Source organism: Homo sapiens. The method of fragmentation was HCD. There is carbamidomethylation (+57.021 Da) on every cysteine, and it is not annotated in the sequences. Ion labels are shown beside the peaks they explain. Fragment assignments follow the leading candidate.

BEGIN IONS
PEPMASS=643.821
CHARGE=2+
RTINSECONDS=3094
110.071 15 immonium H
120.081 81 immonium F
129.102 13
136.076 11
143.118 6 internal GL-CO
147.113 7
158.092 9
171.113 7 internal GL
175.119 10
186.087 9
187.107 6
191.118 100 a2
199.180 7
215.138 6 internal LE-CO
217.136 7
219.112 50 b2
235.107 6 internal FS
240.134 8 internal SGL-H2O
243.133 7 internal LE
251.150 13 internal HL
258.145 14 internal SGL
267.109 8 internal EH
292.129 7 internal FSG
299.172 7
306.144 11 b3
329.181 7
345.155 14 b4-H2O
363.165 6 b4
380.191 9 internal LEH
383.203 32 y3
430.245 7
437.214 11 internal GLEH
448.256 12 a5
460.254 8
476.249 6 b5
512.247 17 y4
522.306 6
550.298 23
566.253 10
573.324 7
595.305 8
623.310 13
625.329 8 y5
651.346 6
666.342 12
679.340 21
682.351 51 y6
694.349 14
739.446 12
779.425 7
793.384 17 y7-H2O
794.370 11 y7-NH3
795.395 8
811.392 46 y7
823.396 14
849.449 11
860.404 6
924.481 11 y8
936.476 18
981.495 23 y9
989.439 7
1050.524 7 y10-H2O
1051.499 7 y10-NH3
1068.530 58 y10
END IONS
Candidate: AFSGLEGLEHLN (very strong, 99%)
Mods: none
Formula: C57H87N15O19
Calculated monoisotopic mass: 1285.6303 Da
Backbone bonds with an ion: 8 of 11
Stretches of unproven order: A1-F2, H10-N12